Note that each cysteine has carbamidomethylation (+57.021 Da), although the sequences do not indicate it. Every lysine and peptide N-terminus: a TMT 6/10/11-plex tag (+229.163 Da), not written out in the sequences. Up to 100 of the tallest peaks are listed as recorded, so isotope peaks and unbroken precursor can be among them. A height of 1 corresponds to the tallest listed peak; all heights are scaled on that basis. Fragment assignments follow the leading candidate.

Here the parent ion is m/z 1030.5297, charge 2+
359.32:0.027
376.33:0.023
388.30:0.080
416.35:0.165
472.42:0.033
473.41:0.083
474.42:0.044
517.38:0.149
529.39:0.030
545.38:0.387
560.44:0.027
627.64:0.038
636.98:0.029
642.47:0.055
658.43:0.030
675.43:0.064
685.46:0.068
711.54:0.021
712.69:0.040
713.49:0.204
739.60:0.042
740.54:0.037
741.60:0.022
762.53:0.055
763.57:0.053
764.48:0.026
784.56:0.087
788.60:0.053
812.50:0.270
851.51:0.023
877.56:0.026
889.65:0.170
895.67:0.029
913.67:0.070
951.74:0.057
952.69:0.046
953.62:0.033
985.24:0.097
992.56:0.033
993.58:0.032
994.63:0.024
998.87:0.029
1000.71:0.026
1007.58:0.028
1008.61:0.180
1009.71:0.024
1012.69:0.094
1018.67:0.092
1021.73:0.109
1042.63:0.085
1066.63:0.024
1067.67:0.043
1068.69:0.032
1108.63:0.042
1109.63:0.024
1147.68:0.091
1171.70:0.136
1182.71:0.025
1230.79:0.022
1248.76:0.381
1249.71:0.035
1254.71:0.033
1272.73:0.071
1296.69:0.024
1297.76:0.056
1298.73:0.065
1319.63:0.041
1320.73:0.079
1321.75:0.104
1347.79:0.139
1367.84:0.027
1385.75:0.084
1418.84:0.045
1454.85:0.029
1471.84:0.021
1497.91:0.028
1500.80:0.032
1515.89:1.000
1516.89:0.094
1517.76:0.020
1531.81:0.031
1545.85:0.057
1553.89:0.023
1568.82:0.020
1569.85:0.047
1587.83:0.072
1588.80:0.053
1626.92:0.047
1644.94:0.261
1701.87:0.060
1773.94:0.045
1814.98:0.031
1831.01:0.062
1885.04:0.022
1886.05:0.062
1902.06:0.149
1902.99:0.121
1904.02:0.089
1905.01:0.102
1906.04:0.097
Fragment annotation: y3 359.32; y6 675.43; y7 788.60; y8 889.65; y9 1018.67; y10 1147.68; y11 1248.76; y12 1347.79; y13 1418.84; y14 1515.89; y16 1773.94; b3 545.38; b4 642.47; b5 713.49; b6 812.50; b7 913.67; b8 1042.63; b9 1171.70; b10 1272.73; b11 1385.75; b12 1545.85; b14 1701.87; b15 1814.98; b16 1886.05; y6-NH3 658.43; y9-H2O 1000.71; y11-H2O 1230.79; y14-H2O 1497.91; b7-H2O 895.67; b10-H2O 1254.71; b11-H2O 1367.84; a2 388.30; a3 517.38; a5 685.46; a6 784.56; b2 or y4 416.35; y15 or b13 1644.94; parent-H2O 2+ 1021.73; y11 isotope 1249.71; y14 isotope 1516.89
Peptide matches:
#1 GEEPAVTEETLCVGLAR [0.99]
Modified residues: only the fixed ones
Monoisotopic mass: 2059.0459 Da
Matched intensity: 63%
From protein: Diphthine methyl ester synthase (DPH5, Q9H2P9)
Location: 208-224
Species: Homo sapiens
Observed mass: 2059.045 Da

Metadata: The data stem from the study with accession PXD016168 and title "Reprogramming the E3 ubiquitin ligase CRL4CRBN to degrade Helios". Sample source (organism): Homo sapiens. Recorded for this sample: run type: fraction series; strain: Jurkat; material: cells; health: T-cell acute lymphoblastic leukemia cell line; time: 4 hours; tmt channels: vehicle (DMSO) x3, ALV1 1 µM, ALV2 1 µM; fraction: 18. The peptides come from proteins digested with trypsin. The mass spectrometer used was Orbitrap Fusion Lumos, with CID as the fragmentation method. Fragment m/z values are accurate only to about 0.5.